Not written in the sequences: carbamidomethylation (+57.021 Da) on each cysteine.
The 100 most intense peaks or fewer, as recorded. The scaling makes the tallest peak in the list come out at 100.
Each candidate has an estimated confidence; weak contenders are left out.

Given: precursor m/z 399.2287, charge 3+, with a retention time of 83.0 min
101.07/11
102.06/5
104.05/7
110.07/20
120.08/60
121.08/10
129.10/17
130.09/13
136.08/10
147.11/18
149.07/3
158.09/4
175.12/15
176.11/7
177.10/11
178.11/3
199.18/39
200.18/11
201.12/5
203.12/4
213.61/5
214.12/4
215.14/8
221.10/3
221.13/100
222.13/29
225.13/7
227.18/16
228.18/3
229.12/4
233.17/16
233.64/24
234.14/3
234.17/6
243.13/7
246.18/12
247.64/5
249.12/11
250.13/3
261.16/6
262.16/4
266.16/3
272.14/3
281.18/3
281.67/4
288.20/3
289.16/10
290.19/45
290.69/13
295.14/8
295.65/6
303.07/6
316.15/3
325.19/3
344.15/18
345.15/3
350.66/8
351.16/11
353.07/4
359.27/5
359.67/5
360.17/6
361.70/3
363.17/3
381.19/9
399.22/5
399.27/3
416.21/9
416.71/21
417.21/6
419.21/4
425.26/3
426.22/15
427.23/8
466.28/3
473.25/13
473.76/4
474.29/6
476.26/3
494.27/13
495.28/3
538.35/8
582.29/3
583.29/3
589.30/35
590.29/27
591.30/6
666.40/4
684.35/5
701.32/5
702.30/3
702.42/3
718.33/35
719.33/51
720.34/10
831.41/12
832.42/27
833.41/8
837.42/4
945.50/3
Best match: HKDIIDDLVK
Assignment confidence: 90%
Chemical formula: C53H90N14O17 | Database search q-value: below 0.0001 | Protein match: Dystonin (DST, Q03001) | Taxon: Homo sapiens | Measured neutral mass: 1194.664 Da
Annotated peaks:
* 110.07 = immonium H
* 129.10 = y1-18
* 130.09 = y1-17
* 147.11 = y1
* 246.18 = y2
* 247.64 = b4^2
* 266.16 = b2
* 359.27 = y3
* 361.70 = b6^2
* 363.17 = b3-18
* 381.19 = b3
* 399.22 = precursor^3
* 419.21 = b7^2
* 466.28 = a4
* 474.29 = y4
* 476.26 = b4-18
* 494.27 = b4
* 495.28 = b4+i
* 837.42 = b7

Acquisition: Organism of origin: Homo sapiens. The sample: material: brain tissue; clinical group: idiopathic Parkinson's disease. The proteins underwent trypsin digestion. Spectra were acquired by HCD fragmentation; the instrument was Q Exactive HF.